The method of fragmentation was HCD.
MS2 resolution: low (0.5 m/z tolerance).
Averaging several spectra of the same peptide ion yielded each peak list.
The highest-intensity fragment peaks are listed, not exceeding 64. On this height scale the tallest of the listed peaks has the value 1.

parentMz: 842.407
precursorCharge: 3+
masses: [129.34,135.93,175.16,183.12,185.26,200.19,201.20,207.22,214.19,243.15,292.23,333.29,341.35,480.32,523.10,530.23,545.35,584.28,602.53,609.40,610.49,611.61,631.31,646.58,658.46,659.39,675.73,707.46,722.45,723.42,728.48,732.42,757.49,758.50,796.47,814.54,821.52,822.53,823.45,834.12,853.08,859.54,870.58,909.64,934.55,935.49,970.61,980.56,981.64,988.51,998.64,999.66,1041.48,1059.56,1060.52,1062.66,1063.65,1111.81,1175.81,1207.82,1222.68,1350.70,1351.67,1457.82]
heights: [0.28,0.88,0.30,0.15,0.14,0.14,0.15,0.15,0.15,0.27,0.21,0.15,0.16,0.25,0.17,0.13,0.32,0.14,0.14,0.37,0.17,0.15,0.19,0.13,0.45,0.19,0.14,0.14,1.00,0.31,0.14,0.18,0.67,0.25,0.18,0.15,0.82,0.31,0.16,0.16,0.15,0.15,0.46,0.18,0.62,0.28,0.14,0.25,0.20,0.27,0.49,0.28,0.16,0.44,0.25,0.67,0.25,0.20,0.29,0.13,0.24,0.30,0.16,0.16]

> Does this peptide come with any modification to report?
Yes, the peptide bears oxidation on M18.

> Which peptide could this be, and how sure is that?
EKEEDDLEAYQIQLVLEM[+15.9949]SAR
Match confidence: 99%

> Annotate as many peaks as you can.
y1 = 175.16, y3 = 333.29, y4 = 480.32, b9(2+) = 530.23, y5 = 609.40, y5+i = 610.49, b5 = 631.31, y6 = 722.45, y6+i = 723.42, b12(2+) = 732.42, b13(2+) = 796.47, y7 = 821.52, y7+i = 822.53, y14(2+) = 834.12, b14(2+) = 853.08, b7 = 859.54, y8 = 934.55, y8+i = 935.49, b8 = 988.51, b9-H2O = 1041.48, b9 = 1059.56, b9+i = 1060.52, y9 = 1062.66, y9+i = 1063.65, y10 = 1175.81, b10 = 1222.68, b11 = 1350.70, b11+i = 1351.67

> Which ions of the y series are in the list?
y1, y3, y4, y5, y6, y7, y8, y9, y10 and y14.

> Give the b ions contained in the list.
b5, b7, b8, b9, b10, b11, b12, b13 and b14.

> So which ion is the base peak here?
m/z 722.45 is labelled y6, which refers to the last 6 residues (LEMSAR), charge 1+.

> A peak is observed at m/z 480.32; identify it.
The identity of the m/z 480.32 peak is y4: the last 4 residues (MSAR), charge 1+.